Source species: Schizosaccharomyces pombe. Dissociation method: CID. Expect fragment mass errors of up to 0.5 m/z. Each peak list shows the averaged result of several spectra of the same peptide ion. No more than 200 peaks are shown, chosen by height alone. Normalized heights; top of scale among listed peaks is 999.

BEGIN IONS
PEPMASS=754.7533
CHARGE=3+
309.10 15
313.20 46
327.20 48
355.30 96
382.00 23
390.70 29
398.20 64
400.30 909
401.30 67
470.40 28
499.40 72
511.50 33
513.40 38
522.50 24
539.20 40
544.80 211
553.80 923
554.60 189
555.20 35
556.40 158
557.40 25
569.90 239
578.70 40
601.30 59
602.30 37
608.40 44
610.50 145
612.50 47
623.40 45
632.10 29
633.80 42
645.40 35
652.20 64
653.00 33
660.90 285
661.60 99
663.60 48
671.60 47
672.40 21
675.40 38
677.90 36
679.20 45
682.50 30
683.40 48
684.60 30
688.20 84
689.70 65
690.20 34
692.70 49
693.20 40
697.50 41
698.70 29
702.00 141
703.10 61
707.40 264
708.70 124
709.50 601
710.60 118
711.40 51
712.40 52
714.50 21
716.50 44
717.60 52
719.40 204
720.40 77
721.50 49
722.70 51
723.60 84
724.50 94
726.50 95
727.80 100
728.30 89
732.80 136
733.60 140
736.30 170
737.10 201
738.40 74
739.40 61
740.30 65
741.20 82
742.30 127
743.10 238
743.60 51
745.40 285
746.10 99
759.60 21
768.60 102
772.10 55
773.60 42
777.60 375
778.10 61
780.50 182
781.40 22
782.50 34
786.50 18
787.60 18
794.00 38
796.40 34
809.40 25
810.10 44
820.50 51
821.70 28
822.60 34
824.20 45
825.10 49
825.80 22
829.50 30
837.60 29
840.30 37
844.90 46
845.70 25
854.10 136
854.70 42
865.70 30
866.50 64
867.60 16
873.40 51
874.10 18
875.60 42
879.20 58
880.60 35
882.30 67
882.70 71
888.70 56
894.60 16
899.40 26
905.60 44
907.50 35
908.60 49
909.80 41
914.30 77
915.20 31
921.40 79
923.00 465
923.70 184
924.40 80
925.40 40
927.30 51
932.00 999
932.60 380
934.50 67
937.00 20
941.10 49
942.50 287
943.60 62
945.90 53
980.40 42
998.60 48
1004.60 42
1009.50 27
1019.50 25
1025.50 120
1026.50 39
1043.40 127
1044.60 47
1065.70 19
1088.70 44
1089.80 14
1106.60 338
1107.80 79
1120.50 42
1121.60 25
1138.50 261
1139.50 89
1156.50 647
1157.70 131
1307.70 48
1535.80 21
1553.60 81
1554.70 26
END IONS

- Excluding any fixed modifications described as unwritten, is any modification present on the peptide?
  No modifications to list.

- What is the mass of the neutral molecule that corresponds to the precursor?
  Neutral mass = 3 × (m/z − 1.00728) = 2261.238 Da.

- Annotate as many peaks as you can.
    355.30 y6²⁺
  400.30 y3
  401.30 y3 M+1
  499.40 y4
  544.80 y10-H2O²⁺
  553.80 y10²⁺
  556.40 b5
  557.40 b5 M+1
  569.90 b11-H2O²⁺
  610.50 y11²⁺
  612.50 y5
  660.90 y12²⁺
  709.50 y6
  710.60 y6 M+1
  737.10 y14-H2O²⁺
  742.30 b14²⁺
  746.10 y14²⁺
  768.60 b15-H2O²⁺
  777.60 b15²⁺
  780.50 y7
  781.40 y7 M+1
  829.50 b8
  854.10 y16²⁺
  908.60 y8
  923.00 b18-H2O²⁺
  932.00 b18²⁺
  942.50 b9
  943.60 b9 M+1
  1106.60 y10
  1156.50 b11
  1157.70 b11 M+1

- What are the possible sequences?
  #1 ISQNIDTGITIPTQAPLVPQR	confident, 99%

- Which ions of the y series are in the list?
  y3, y4, y5, y6, y7, y8, y10, y11, y12, y14 and y16.